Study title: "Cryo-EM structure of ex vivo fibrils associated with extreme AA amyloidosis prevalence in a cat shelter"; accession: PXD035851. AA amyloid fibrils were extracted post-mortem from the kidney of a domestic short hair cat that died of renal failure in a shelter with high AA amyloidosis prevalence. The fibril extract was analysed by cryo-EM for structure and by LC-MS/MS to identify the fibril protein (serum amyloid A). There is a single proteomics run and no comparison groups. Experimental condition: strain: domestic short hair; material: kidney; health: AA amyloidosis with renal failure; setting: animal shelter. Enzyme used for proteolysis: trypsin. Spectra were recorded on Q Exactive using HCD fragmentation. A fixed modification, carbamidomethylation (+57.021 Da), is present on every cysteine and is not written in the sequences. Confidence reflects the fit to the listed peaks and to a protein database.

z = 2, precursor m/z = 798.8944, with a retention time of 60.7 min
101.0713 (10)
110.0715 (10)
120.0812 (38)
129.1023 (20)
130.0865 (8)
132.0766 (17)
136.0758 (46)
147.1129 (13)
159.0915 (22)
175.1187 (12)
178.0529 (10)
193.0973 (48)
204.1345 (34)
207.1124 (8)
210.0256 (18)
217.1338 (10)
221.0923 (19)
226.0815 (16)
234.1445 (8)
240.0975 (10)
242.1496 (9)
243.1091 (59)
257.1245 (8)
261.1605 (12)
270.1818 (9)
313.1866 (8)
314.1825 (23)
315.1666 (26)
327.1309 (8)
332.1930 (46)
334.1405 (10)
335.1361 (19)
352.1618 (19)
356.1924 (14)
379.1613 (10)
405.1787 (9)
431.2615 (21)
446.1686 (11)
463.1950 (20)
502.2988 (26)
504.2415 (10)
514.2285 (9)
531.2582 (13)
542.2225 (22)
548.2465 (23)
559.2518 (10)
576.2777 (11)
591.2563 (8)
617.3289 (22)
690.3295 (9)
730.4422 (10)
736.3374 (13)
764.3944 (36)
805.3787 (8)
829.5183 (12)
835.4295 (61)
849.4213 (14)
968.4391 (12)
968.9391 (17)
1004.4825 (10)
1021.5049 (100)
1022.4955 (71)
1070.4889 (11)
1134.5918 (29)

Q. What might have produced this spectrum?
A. GYNQLWAFDAVQGK (very strong, 99%)

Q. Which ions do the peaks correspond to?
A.
m/z 101.07: immonium Q
m/z 120.08: immonium F
m/z 129.10: y1-18
m/z 130.09: y1-17
m/z 136.08: immonium Y
m/z 147.11: y1
m/z 159.09: immonium W
m/z 193.10: a2
m/z 204.13: y2
m/z 221.09: b2
m/z 242.15: internal QL
m/z 243.11: internal NQ
m/z 314.18: y3-18
m/z 315.17: y3-17
m/z 332.19: y3
m/z 334.14: internal AFD
m/z 335.14: b3
m/z 356.19: internal NQL
m/z 405.18: internal AFDA
m/z 431.26: y4
m/z 446.17: b4-17
m/z 463.20: b4
m/z 502.30: y5
m/z 559.25: b5-17
m/z 576.28: b5
m/z 617.33: y6
m/z 764.39: y7
m/z 835.43: y8
m/z 1004.48: y9-17
m/z 1021.50: y9
m/z 1134.59: y10